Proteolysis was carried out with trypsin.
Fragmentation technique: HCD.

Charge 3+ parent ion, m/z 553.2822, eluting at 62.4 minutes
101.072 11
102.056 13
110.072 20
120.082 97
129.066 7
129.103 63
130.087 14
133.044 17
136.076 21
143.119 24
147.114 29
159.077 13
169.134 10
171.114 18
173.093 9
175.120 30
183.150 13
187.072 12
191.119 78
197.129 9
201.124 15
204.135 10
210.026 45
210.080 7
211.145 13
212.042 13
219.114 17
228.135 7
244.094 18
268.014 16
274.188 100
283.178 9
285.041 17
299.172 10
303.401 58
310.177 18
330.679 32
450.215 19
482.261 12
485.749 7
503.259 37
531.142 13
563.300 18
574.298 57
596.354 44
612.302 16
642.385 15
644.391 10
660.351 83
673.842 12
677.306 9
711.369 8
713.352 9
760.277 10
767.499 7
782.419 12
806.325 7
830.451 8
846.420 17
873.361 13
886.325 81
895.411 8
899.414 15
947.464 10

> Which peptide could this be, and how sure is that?
  VPGKDDVTGEPLM[Oxidation]QR [0.99]

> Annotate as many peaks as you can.
101.072  imm(Q)
102.056  imm(E)
169.134  a2
175.120  y1
197.129  b2
330.679  y5^2+
450.215  y3
563.300  y4
596.354  y5-CH4SO
612.302  b6
660.351  y5
711.369  b7
782.419  y7-CH4SO
846.420  y7
947.464  y8